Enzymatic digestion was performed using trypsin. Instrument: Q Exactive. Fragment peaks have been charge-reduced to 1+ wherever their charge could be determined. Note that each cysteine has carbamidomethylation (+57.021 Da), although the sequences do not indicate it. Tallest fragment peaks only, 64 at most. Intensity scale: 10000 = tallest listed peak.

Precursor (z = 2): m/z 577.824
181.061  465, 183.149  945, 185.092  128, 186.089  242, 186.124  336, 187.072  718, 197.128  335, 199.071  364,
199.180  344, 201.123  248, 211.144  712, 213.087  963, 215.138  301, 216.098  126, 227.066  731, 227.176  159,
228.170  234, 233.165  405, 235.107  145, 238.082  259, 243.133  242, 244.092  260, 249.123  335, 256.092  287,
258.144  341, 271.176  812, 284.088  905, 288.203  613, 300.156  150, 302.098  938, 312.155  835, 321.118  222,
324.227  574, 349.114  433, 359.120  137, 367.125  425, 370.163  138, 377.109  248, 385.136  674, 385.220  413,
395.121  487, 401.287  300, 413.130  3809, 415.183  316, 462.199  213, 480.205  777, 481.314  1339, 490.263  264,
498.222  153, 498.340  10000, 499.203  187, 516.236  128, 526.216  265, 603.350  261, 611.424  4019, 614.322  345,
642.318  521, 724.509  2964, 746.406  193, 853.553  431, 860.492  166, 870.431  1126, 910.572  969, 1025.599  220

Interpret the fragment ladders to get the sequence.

The precursor at m/z 577.824, charge 2+, has a neutral mass of 1153.633 Da.

y ions in order from the C-terminus, measured from water plus a proton (19.018):
y2 288.203: +269.185 = perhaps L/I + R (order unknown)
y3 401.287: +113.084 = L/I
y4 498.340: +97.053 = P
y5 611.424: +113.084 = L/I
y6 724.509: +113.085 = L/I
y7 853.553: +129.044 = E
y8 910.572: +57.019 = G
y9 1025.599: +115.027 = perhaps D
Between the last y ion and the whole peptide (MH+): 129.04 = E

From these steps alone: E<115.027>GELLPL<269.185>. L stands for leucine or isoleucine, which have the same mass.

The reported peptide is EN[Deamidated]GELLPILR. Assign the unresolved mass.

Gap 115.027 -> N[Deamidated] (115.027)
Gap 269.185 -> LR (269.185)
Whole peptide: calculated 1153.634 Da, measured 1153.633.

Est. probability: 99%
Interpreted peaks: 183.149 -> int. LP-CO | 187.072 -> int. GE | 199.180 -> int. LL-CO | 211.144 -> int. LP | 215.138 -> int. EL-CO | 227.066 -> b2-H2O | 227.176 -> int. LL | 243.133 -> int. EL | 271.176 -> y2-NH3 | 284.088 -> b3-H2O | 288.203 -> y2 | 300.156 -> int. GEL | 302.098 -> b3 | 324.227 -> int. LLP | 401.287 -> y3 | 413.130 -> b4-H2O | 415.183 -> int. N[Deamidated]GEL | 481.314 -> y4-NH3 | 498.340 -> y4 | 526.216 -> b5-H2O | 611.424 -> y5 | 724.509 -> y6 | 853.553 -> y7 | 910.572 -> y8 | 1025.599 -> y9